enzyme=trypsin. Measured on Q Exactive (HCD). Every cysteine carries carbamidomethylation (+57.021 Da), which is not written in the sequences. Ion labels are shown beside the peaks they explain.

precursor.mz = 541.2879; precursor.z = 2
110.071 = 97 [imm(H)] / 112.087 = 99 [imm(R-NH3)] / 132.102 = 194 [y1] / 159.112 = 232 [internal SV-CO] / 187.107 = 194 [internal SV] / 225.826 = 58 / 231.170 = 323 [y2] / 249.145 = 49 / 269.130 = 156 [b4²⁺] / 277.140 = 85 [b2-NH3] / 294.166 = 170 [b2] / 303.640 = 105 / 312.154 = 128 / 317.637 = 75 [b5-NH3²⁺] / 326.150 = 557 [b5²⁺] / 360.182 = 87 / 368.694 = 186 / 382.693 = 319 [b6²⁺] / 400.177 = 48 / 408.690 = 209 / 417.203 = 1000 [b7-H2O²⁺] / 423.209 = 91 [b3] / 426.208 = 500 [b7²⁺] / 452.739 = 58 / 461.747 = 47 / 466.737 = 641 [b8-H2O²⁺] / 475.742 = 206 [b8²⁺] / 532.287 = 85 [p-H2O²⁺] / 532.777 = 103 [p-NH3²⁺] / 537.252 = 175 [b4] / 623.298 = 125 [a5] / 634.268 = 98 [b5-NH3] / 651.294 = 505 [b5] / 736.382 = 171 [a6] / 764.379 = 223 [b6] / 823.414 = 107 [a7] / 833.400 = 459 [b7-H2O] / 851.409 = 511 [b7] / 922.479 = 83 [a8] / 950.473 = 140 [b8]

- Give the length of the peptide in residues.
  9 amino acid residues.

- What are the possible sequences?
  RHENNLSVL
Reliability: 99%